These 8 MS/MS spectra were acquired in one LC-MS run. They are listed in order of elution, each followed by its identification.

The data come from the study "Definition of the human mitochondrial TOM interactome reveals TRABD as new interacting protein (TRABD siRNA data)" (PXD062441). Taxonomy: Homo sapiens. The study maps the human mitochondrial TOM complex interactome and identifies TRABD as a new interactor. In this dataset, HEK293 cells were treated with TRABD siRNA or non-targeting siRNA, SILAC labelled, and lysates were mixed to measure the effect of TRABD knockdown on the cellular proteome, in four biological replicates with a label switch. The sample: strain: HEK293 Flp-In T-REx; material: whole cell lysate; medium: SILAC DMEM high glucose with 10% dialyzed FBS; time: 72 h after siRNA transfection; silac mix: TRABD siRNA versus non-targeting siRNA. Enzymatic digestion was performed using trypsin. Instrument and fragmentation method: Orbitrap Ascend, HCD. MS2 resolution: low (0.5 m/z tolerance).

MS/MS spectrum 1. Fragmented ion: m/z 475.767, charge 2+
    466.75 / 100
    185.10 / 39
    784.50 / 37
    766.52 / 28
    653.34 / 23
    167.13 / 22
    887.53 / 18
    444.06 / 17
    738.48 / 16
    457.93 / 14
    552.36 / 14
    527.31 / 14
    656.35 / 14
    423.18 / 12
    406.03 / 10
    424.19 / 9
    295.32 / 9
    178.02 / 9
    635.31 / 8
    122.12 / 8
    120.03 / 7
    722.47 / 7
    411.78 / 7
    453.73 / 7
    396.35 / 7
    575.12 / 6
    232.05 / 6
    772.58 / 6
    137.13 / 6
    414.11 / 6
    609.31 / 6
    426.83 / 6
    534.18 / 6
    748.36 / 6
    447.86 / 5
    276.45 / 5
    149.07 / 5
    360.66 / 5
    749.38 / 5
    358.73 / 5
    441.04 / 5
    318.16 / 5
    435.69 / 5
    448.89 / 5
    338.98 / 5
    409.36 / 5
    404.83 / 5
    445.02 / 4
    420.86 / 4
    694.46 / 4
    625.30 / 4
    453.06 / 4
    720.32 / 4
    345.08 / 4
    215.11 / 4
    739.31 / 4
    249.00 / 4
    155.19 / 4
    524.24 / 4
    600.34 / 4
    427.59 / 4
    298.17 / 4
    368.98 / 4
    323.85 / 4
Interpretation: R[Label:13C(6)15N(4)]QEQTLR[Label:13C(6)15N(4)], probability 0.99
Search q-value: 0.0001
From protein: Epiplakin (EPPK1, P58107)
Organism: Homo sapiens
Labelled peaks:
    466.75 / 100 [prec-H2O++]
    185.10 / 39 [y1+]
    784.50 / 37 [y6+]
    766.52 / 28 [b6+]
    653.34 / 23 [b5+]
    167.13 / 22 [y1-H2O+]
    887.53 / 18 [?]
    444.06 / 17 [?]
    738.48 / 16 [?]
    457.93 / 14 [?]
    552.36 / 14 [b4+]
    527.31 / 14 [y4+]
    656.35 / 14 [y5+]
    423.18 / 12 [?]
    406.03 / 10 [?]
    424.19 / 9 [b3+]
    295.32 / 9 [b2+]
    178.02 / 9 [?]
    635.31 / 8 [b5-H2O+]
    122.12 / 8 [?]
    120.03 / 7 [?]
    722.47 / 7 [?]
    411.78 / 7 [?]
    453.73 / 7 [?]
    396.35 / 7 [?]
    575.12 / 6 [?]
    232.05 / 6 [?]
    772.58 / 6 [?]
    137.13 / 6 [?]
    414.11 / 6 [?]
    609.31 / 6 [?]
    426.83 / 6 [?]
    534.18 / 6 [b4-H2O+]
    748.36 / 6 [b6-H2O+]
    447.86 / 5 [?]
    276.45 / 5 [?]
    149.07 / 5 [?]
    360.66 / 5 [?]
    749.38 / 5 [?]
    358.73 / 5 [?]
    441.04 / 5 [?]
    318.16 / 5 [?]
    435.69 / 5 [?]
    448.89 / 5 [?]
    338.98 / 5 [?]
    409.36 / 5 [?]
    404.83 / 5 [?]
    445.02 / 4 [?]
    420.86 / 4 [?]
    694.46 / 4 [?]
    625.30 / 4 [a5+]
    453.06 / 4 [?]
    720.32 / 4 [?]
    345.08 / 4 [?]
    215.11 / 4 [?]
    739.31 / 4 [?]
    249.00 / 4 [?]
    155.19 / 4 [?]
    524.24 / 4 [?]
    600.34 / 4 [?]
    427.59 / 4 [?]
    298.17 / 4 [y2+]
    368.98 / 4 [?]
    323.85 / 4 [?]

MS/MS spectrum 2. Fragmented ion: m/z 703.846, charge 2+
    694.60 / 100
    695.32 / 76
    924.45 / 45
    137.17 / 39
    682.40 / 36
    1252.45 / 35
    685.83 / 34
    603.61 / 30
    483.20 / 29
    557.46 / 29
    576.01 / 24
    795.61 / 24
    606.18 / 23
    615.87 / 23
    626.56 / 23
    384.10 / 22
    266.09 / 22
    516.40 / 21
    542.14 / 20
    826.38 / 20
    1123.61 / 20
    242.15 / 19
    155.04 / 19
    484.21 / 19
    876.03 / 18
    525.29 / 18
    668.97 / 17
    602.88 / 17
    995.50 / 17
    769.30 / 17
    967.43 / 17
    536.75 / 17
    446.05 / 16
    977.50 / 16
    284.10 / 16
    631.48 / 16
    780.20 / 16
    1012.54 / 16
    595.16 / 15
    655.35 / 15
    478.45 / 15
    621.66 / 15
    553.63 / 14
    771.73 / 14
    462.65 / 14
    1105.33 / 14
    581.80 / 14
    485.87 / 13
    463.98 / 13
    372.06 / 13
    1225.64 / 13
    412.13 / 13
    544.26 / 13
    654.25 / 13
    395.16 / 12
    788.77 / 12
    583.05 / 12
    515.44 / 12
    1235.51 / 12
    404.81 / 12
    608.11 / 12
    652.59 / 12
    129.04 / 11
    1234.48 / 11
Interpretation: QR[Label:13C(6)15N(4)]EEEIEAQEK[Label:13C(6)15N(2)], probability 0.99
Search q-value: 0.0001
From protein: DnaJ homolog subfamily C member 8 (DNAJC8, O75937)
Organism: Homo sapiens
Labelled peaks:
    694.60 / 100 [prec-H2O++]
    695.32 / 76 [?]
    924.45 / 45 [b7+]
    137.17 / 39 [y1-H2O+]
    682.40 / 36 [b5+]
    1252.45 / 35 [b10+]
    685.83 / 34 [?]
    603.61 / 30 [?]
    483.20 / 29 [y4+]
    557.46 / 29 [?]
    576.01 / 24 [?]
    795.61 / 24 [?]
    606.18 / 23 [?]
    615.87 / 23 [?]
    626.56 / 23 [?]
    384.10 / 22 [?]
    266.09 / 22 [y2-H2O+]
    516.40 / 21 [?]
    542.14 / 20 [?]
    826.38 / 20 [?]
    1123.61 / 20 [b9+]
    242.15 / 19 [?]
    155.04 / 19 [y1+]
    484.21 / 19 [?]
    876.03 / 18 [?]
    525.29 / 18 [a4+]
    668.97 / 17 [?]
    602.88 / 17 [?]
    995.50 / 17 [b8+]
    769.30 / 17 [?]
    967.43 / 17 [?]
    536.75 / 17 [?]
    446.05 / 16 [?]
    977.50 / 16 [b8-H2O+]
    284.10 / 16 [y2+]
    631.48 / 16 [?]
    780.20 / 16 [?]
    1012.54 / 16 [?]
    595.16 / 15 [?]
    655.35 / 15 [?]
    478.45 / 15 [?]
    621.66 / 15 [?]
    553.63 / 14 [?]
    771.73 / 14 [?]
    462.65 / 14 [?]
    1105.33 / 14 [?]
    581.80 / 14 [?]
    485.87 / 13 [?]
    463.98 / 13 [?]
    372.06 / 13 [?]
    1225.64 / 13 [?]
    412.13 / 13 [y3+]
    544.26 / 13 [?]
    654.25 / 13 [?]
    395.16 / 12 [y3-NH3+]
    788.77 / 12 [?]
    583.05 / 12 [?]
    515.44 / 12 [?]
    1235.51 / 12 [b10-NH3+]
    404.81 / 12 [?]
    608.11 / 12 [?]
    652.59 / 12 [?]
    129.04 / 11 [?]
    1234.48 / 11 [b10-H2O+]

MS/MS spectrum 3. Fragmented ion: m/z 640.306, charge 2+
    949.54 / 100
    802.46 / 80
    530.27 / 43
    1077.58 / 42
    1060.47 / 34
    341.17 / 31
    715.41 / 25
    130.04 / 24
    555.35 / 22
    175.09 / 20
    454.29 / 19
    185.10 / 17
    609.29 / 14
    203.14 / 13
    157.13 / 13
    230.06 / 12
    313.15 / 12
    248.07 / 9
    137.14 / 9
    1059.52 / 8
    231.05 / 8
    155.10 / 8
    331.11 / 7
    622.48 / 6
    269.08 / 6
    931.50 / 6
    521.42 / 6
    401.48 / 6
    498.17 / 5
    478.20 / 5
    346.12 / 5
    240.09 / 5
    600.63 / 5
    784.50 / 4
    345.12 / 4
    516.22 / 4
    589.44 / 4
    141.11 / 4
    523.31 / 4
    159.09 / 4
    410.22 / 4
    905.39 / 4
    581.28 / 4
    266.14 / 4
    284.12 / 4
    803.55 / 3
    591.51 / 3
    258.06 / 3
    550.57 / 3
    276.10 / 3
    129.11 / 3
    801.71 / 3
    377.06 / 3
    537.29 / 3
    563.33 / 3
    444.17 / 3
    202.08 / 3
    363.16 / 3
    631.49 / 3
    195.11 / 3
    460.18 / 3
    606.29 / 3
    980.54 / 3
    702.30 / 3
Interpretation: TTQFSC[Carbamidomethyl]TLGEK[Label:13C(6)15N(2)], probability 0.99
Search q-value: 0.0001
From protein: Fatty acid-binding protein 5 (FABP5, Q01469)
Organism: Homo sapiens
Labelled peaks:
    949.54 / 100 [y8+]
    802.46 / 80 [y7+]
    530.27 / 43 [y9-H2O++]
    1077.58 / 42 [y9+]
    1060.47 / 34 [y9-NH3+]
    341.17 / 31 [y3+]
    715.41 / 25 [y6+]
    130.04 / 24 [?]
    555.35 / 22 [y5+]
    175.09 / 20 [a2+]
    454.29 / 19 [y4+]
    185.10 / 17 [b2-H2O+]
    609.29 / 14 [?]
    203.14 / 13 [b2+]
    157.13 / 13 [?]
    230.06 / 12 [?]
    313.15 / 12 [b3-H2O+]
    248.07 / 9 [?]
    137.14 / 9 [y1-H2O+]
    1059.52 / 8 [y9-H2O+]
    231.05 / 8 [?]
    155.10 / 8 [y1+]
    331.11 / 7 [b3+]
    622.48 / 6 [?]
    269.08 / 6 [?]
    931.50 / 6 [y8-H2O+]
    521.42 / 6 [?]
    401.48 / 6 [?]
    498.17 / 5 [?]
    478.20 / 5 [b4+]
    346.12 / 5 [?]
    240.09 / 5 [?]
    600.63 / 5 [?]
    784.50 / 4 [y7-H2O+]
    345.12 / 4 [?]
    516.22 / 4 [?]
    589.44 / 4 [?]
    141.11 / 4 [?]
    523.31 / 4 [?]
    159.09 / 4 [?]
    410.22 / 4 [?]
    905.39 / 4 [?]
    581.28 / 4 [?]
    266.14 / 4 [y2-H2O+]
    284.12 / 4 [y2+]
    803.55 / 3 [y7+ M+1]
    591.51 / 3 [?]
    258.06 / 3 [?]
    550.57 / 3 [?]
    276.10 / 3 [?]
    129.11 / 3 [?]
    801.71 / 3 [?]
    377.06 / 3 [?]
    537.29 / 3 [?]
    563.33 / 3 [?]
    444.17 / 3 [?]
    202.08 / 3 [?]
    363.16 / 3 [?]
    631.49 / 3 [?]
    195.11 / 3 [?]
    460.18 / 3 [b4-H2O+]
    606.29 / 3 [?]
    980.54 / 3 [?]
    702.30 / 3 [?]

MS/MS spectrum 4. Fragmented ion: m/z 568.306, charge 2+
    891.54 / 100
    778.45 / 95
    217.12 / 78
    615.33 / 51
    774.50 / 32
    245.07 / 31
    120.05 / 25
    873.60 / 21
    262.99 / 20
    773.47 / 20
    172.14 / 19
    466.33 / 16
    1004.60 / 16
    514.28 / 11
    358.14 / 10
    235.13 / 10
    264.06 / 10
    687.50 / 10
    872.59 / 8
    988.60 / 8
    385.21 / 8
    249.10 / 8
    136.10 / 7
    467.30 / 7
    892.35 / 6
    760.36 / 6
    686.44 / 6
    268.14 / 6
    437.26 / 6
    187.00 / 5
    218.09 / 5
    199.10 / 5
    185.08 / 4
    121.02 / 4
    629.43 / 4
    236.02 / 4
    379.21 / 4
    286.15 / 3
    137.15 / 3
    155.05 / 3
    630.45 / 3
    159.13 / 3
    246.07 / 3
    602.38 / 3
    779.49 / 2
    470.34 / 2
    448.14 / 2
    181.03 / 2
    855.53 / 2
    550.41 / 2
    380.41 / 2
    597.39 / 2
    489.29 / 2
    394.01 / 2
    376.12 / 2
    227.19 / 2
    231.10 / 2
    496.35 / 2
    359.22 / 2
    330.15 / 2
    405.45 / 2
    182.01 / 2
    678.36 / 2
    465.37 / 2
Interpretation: MLLYTEVTR[Label:13C(6)15N(4)], probability 0.99
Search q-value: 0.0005
Labelled peaks:
    891.54 / 100 [y7+]
    778.45 / 95 [y6+]
    217.12 / 78 [a2+]
    615.33 / 51 [y5+]
    774.50 / 32 [?]
    245.07 / 31 [b2+]
    120.05 / 25 [?]
    873.60 / 21 [?]
    262.99 / 20 [?]
    773.47 / 20 [?]
    172.14 / 19 [?]
    466.33 / 16 [?]
    1004.60 / 16 [y8+]
    514.28 / 11 [y4+]
    358.14 / 10 [b3+]
    235.13 / 10 [?]
    264.06 / 10 [?]
    687.50 / 10 [?]
    872.59 / 8 [?]
    988.60 / 8 [?]
    385.21 / 8 [y3+]
    249.10 / 8 [?]
    136.10 / 7 [imm. Y]
    467.30 / 7 [?]
    892.35 / 6 [y7+ M+1]
    760.36 / 6 [y6-H2O+]
    686.44 / 6 [?]
    268.14 / 6 [y2-H2O+]
    437.26 / 6 [?]
    187.00 / 5 [?]
    218.09 / 5 [?]
    199.10 / 5 [?]
    185.08 / 4 [y1+]
    121.02 / 4 [?]
    629.43 / 4 [?]
    236.02 / 4 [?]
    379.21 / 4 [?]
    286.15 / 3 [y2+]
    137.15 / 3 [?]
    155.05 / 3 [?]
    630.45 / 3 [?]
    159.13 / 3 [?]
    246.07 / 3 [?]
    602.38 / 3 [?]
    779.49 / 2 [y6+ M+1]
    470.34 / 2 [?]
    448.14 / 2 [?]
    181.03 / 2 [?]
    855.53 / 2 [?]
    550.41 / 2 [?]
    380.41 / 2 [?]
    597.39 / 2 [y5-H2O+]
    489.29 / 2 [?]
    394.01 / 2 [?]
    376.12 / 2 [?]
    227.19 / 2 [b2-H2O+]
    231.10 / 2 [?]
    496.35 / 2 [y4-H2O+]
    359.22 / 2 [b3+ M+1]
    330.15 / 2 [a3+]
    405.45 / 2 [?]
    182.01 / 2 [?]
    678.36 / 2 [?]
    465.37 / 2 [?]

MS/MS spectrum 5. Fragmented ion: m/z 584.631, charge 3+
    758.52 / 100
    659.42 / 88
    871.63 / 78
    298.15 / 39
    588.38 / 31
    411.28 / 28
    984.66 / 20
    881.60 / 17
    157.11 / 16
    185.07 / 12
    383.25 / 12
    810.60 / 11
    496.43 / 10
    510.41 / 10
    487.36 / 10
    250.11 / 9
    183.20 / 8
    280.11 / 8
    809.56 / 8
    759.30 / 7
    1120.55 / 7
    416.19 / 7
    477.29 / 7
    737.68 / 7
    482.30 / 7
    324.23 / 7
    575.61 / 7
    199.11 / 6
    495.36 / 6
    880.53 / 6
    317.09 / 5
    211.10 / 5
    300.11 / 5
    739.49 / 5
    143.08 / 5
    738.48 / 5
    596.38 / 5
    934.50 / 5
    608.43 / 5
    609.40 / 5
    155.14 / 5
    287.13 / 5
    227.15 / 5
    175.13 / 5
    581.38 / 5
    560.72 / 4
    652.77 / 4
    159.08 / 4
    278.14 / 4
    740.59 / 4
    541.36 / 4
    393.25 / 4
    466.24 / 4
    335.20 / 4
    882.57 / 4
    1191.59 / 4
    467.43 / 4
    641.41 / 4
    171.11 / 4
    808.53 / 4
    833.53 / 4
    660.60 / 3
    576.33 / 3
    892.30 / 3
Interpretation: NYGILADATEQVGQHK[Label:13C(6)15N(2)], probability 0.90
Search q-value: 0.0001
From protein: Apoptosis inhibitor 5 (API5, Q9BZZ5)
Organism: Homo sapiens
Labelled peaks:
    758.52 / 100 [?]
    659.42 / 88 [?]
    871.63 / 78 [?]
    298.15 / 39 [?]
    588.38 / 31 [?]
    411.28 / 28 [?]
    984.66 / 20 [?]
    881.60 / 17 [?]
    157.11 / 16 [?]
    185.07 / 12 [?]
    383.25 / 12 [?]
    810.60 / 11 [y15-H2O++]
    496.43 / 10 [?]
    510.41 / 10 [?]
    487.36 / 10 [?]
    250.11 / 9 [a2+]
    183.20 / 8 [?]
    280.11 / 8 [?]
    809.56 / 8 [?]
    759.30 / 7 [?]
    1120.55 / 7 [y10+]
    416.19 / 7 [?]
    477.29 / 7 [y4+]
    737.68 / 7 [?]
    482.30 / 7 [?]
    324.23 / 7 [?]
    575.61 / 7 [?]
    199.11 / 6 [?]
    495.36 / 6 [?]
    880.53 / 6 [?]
    317.09 / 5 [b3-H2O+]
    211.10 / 5 [?]
    300.11 / 5 [?]
    739.49 / 5 [?]
    143.08 / 5 [?]
    738.48 / 5 [?]
    596.38 / 5 [y11++]
    934.50 / 5 [y8+]
    608.43 / 5 [?]
    609.40 / 5 [?]
    155.14 / 5 [y1+]
    287.13 / 5 [?]
    227.15 / 5 [?]
    175.13 / 5 [?]
    581.38 / 5 [?]
    560.72 / 4 [y10++]
    652.77 / 4 [y12++]
    159.08 / 4 [?]
    278.14 / 4 [b2+]
    740.59 / 4 [?]
    541.36 / 4 [?]
    393.25 / 4 [?]
    466.24 / 4 [?]
    335.20 / 4 [b3+]
    882.57 / 4 [?]
    1191.59 / 4 [y11+]
    467.43 / 4 [?]
    641.41 / 4 [?]
    171.11 / 4 [?]
    808.53 / 4 [?]
    833.53 / 4 [y7+]
    660.60 / 3 [?]
    576.33 / 3 [y5+]
    892.30 / 3 [?]

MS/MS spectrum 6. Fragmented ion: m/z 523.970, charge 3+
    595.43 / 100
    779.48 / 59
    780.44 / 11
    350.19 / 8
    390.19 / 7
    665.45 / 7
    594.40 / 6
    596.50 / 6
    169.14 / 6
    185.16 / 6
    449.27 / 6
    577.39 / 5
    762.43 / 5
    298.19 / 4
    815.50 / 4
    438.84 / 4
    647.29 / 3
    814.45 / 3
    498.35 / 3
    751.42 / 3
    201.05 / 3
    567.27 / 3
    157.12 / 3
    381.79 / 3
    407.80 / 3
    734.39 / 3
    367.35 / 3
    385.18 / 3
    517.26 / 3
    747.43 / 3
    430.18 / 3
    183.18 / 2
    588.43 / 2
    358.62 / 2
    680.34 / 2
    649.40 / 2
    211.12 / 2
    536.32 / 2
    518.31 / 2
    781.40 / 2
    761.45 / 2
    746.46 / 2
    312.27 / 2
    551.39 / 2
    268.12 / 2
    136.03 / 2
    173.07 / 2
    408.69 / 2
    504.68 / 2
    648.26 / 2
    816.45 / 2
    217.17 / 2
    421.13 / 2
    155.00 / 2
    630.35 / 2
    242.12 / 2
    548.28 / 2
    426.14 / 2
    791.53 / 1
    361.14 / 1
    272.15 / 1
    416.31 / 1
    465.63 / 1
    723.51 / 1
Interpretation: VLHVSENPVPLTVR[Label:13C(6)15N(4)], probability 0.99
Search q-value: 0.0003
From protein: Leucine-rich repeat-containing protein 47 (LRRC47, Q8N1G4)
Organism: Homo sapiens
Labelled peaks:
    595.43 / 100 [y5+]
    779.48 / 59 [b7+]
    780.44 / 11 [b7+ M+1]
    350.19 / 8 [b3+]
    390.19 / 7 [b7++]
    665.45 / 7 [b6+]
    594.40 / 6 [?]
    596.50 / 6 [y5+ M+1]
    169.14 / 6 [?]
    185.16 / 6 [?]
    449.27 / 6 [b4+]
    577.39 / 5 [y5-H2O+]
    762.43 / 5 [b7-NH3+]
    298.19 / 4 [y5++]
    815.50 / 4 [?]
    438.84 / 4 [b8++]
    647.29 / 3 [?]
    814.45 / 3 [?]
    498.35 / 3 [y4+]
    751.42 / 3 [?]
    201.05 / 3 [?]
    567.27 / 3 [?]
    157.12 / 3 [?]
    381.79 / 3 [?]
    407.80 / 3 [?]
    734.39 / 3 [?]
    367.35 / 3 [y3-H2O+]
    385.18 / 3 [y3+]
    517.26 / 3 [?]
    747.43 / 3 [?]
    430.18 / 3 [?]
    183.18 / 2 [?]
    588.43 / 2 [?]
    358.62 / 2 [?]
    680.34 / 2 [?]
    649.40 / 2 [?]
    211.12 / 2 [?]
    536.32 / 2 [b5+]
    518.31 / 2 [?]
    781.40 / 2 [?]
    761.45 / 2 [?]
    746.46 / 2 [?]
    312.27 / 2 [?]
    551.39 / 2 [?]
    268.12 / 2 [?]
    136.03 / 2 [?]
    173.07 / 2 [?]
    408.69 / 2 [?]
    504.68 / 2 [?]
    648.26 / 2 [?]
    816.45 / 2 [?]
    217.17 / 2 [?]
    421.13 / 2 [?]
    155.00 / 2 [?]
    630.35 / 2 [?]
    242.12 / 2 [?]
    548.28 / 2 [?]
    426.14 / 2 [?]
    791.53 / 1 [?]
    361.14 / 1 [?]
    272.15 / 1 [?]
    416.31 / 1 [?]
    465.63 / 1 [?]
    723.51 / 1 [?]

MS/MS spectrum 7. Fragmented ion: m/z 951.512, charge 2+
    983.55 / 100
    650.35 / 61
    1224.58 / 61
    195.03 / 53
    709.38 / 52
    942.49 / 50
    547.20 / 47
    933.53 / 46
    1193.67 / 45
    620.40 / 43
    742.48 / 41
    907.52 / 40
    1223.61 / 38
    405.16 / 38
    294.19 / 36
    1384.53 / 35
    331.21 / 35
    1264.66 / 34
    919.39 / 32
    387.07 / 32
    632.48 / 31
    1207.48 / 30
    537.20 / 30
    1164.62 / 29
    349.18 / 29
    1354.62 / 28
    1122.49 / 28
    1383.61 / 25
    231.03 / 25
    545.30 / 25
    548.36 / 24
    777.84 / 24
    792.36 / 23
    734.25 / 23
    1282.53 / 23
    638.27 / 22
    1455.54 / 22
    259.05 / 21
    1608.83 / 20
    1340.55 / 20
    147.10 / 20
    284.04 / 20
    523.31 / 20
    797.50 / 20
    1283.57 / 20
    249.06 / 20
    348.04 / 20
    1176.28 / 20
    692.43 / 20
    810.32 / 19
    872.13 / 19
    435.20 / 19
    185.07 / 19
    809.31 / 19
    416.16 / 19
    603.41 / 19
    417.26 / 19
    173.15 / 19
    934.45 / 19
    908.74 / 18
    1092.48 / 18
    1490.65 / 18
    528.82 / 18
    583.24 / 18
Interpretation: GHVTQDAPIPGSPLYTIK[Label:13C(6)15N(2)], probability 0.99
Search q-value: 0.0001
From protein: 116 kDa U5 small nuclear ribonucleoprotein component (EFTUD2, Q15029)
Organism: Homo sapiens
Labelled peaks:
    983.55 / 100 [y9+]
    650.35 / 61 [?]
    1224.58 / 61 [?]
    195.03 / 53 [b2+]
    709.38 / 52 [b7+]
    942.49 / 50 [prec-H2O++]
    547.20 / 47 [?]
    933.53 / 46 [?]
    1193.67 / 45 [y11+]
    620.40 / 43 [?]
    742.48 / 41 [y6+]
    907.52 / 40 [?]
    1223.61 / 38 [?]
    405.16 / 38 [?]
    294.19 / 36 [b3+]
    1384.53 / 35 [?]
    331.21 / 35 [?]
    1264.66 / 34 [y12+]
    919.39 / 32 [b9+]
    387.07 / 32 [?]
    632.48 / 31 [?]
    1207.48 / 30 [?]
    537.20 / 30 [?]
    1164.62 / 29 [?]
    349.18 / 29 [?]
    1354.62 / 28 [?]
    1122.49 / 28 [?]
    1383.61 / 25 [?]
    231.03 / 25 [?]
    545.30 / 25 [?]
    548.36 / 24 [?]
    777.84 / 24 [?]
    792.36 / 23 [?]
    734.25 / 23 [?]
    1282.53 / 23 [?]
    638.27 / 22 [b6+]
    1455.54 / 22 [?]
    259.05 / 21 [?]
    1608.83 / 20 [y15+]
    1340.55 / 20 [?]
    147.10 / 20 [?]
    284.04 / 20 [?]
    523.31 / 20 [b5+]
    797.50 / 20 [?]
    1283.57 / 20 [?]
    249.06 / 20 [?]
    348.04 / 20 [?]
    1176.28 / 20 [?]
    692.43 / 20 [?]
    810.32 / 19 [?]
    872.13 / 19 [?]
    435.20 / 19 [?]
    185.07 / 19 [?]
    809.31 / 19 [?]
    416.16 / 19 [?]
    603.41 / 19 [?]
    417.26 / 19 [?]
    173.15 / 19 [?]
    934.45 / 19 [?]
    908.74 / 18 [?]
    1092.48 / 18 [?]
    1490.65 / 18 [?]
    528.82 / 18 [?]
    583.24 / 18 [?]

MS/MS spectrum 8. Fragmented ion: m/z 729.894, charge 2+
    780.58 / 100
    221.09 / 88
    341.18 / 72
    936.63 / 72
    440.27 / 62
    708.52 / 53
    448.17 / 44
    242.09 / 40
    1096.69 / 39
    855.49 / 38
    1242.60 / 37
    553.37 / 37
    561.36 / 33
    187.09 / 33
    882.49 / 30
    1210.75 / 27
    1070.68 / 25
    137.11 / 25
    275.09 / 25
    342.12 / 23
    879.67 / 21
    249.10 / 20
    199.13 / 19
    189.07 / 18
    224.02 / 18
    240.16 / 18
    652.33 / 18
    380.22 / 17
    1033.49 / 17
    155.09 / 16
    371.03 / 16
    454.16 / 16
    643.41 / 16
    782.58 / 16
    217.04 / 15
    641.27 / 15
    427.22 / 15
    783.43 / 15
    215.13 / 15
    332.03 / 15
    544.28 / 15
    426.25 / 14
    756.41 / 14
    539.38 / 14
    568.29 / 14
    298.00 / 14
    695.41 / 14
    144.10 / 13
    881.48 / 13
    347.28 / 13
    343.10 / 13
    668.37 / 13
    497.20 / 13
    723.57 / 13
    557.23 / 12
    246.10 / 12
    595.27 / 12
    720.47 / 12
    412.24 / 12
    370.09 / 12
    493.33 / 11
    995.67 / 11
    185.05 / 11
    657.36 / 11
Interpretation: TFNC[Carbamidomethyl]GVGAVLVVSK[Label:13C(6)15N(2)], probability 0.99
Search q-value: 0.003
From protein: Trifunctional purine biosynthetic protein adenosine-3 (GART, P22102)
Organism: Homo sapiens
Labelled peaks:
    780.58 / 100 [y8+]
    221.09 / 88 [a2+]
    341.18 / 72 [y3+]
    936.63 / 72 [y10+]
    440.27 / 62 [y4+]
    708.52 / 53 [?]
    448.17 / 44 [?]
    242.09 / 40 [y2+]
    1096.69 / 39 [y11+]
    855.49 / 38 [?]
    1242.60 / 37 [?]
    553.37 / 37 [y5+]
    561.36 / 33 [?]
    187.09 / 33 [?]
    882.49 / 30 [?]
    1210.75 / 27 [y12+]
    1070.68 / 25 [?]
    137.11 / 25 [y1-H2O+]
    275.09 / 25 [?]
    342.12 / 23 [?]
    879.67 / 21 [y9+]
    249.10 / 20 [b2+]
    199.13 / 19 [?]
    189.07 / 18 [?]
    224.02 / 18 [?]
    240.16 / 18 [?]
    652.33 / 18 [y6+]
    380.22 / 17 [?]
    1033.49 / 17 [?]
    155.09 / 16 [y1+]
    371.03 / 16 [?]
    454.16 / 16 [?]
    643.41 / 16 [?]
    782.58 / 16 [?]
    217.04 / 15 [?]
    641.27 / 15 [?]
    427.22 / 15 [?]
    783.43 / 15 [?]
    215.13 / 15 [?]
    332.03 / 15 [?]
    544.28 / 15 [?]
    426.25 / 14 [?]
    756.41 / 14 [?]
    539.38 / 14 [?]
    568.29 / 14 [?]
    298.00 / 14 [?]
    695.41 / 14 [?]
    144.10 / 13 [?]
    881.48 / 13 [?]
    347.28 / 13 [?]
    343.10 / 13 [?]
    668.37 / 13 [?]
    497.20 / 13 [?]
    723.57 / 13 [y7+]
    557.23 / 12 [?]
    246.10 / 12 [?]
    595.27 / 12 [?]
    720.47 / 12 [?]
    412.24 / 12 [?]
    370.09 / 12 [?]
    493.33 / 11 [?]
    995.67 / 11 [?]
    185.05 / 11 [?]
    657.36 / 11 [?]